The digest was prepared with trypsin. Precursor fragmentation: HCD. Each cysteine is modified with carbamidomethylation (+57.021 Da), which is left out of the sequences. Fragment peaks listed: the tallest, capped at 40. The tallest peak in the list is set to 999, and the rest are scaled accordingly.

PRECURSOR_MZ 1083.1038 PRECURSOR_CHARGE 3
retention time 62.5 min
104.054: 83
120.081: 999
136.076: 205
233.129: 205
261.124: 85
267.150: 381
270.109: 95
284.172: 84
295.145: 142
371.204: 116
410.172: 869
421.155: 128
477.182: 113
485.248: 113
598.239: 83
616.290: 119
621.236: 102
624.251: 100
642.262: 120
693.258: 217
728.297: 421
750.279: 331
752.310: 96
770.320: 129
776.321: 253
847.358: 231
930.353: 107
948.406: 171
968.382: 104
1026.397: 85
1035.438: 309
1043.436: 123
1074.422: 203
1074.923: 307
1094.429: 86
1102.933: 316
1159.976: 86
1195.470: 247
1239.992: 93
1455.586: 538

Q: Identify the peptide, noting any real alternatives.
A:
1) FFDMTQCIGPN(+0.98)GYMEPYCSTACMNSHK: secure

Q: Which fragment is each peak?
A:
284.172,y2
371.204,y3
485.248,y4
616.290,y5
776.321,y6
847.358,y7
948.406,y8
1035.438,y9
1195.470,y10
598.239,y10^2+
1455.586,y12
728.297,y12^2+
968.382,y16^2+
1074.422,y18^2+
1102.933,y19^2+
295.145,b2
410.172,b3
642.262,b5
770.320,b6
930.353,b7
1043.436,b8
1094.429,y19-NH3^2+
624.251,b5-H2O
752.310,b6-H2O
267.150,a2
233.129,int PY-CO
261.124,int PY
270.109,int GPN(+0.98)
421.155,int PYC
693.258,int PN(+0.98)GYME
104.054,immonium M
120.081,immonium F
136.076,immonium Y
1074.923,y18^2+ M+1

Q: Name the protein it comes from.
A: Zinc finger MYM-type protein 2 (ZMYM2, Q9UBW7), residues 545 to 571.

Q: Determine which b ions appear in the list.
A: b2, b3, b5, b6, b7 and b8.

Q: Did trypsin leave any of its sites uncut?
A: No missed sites.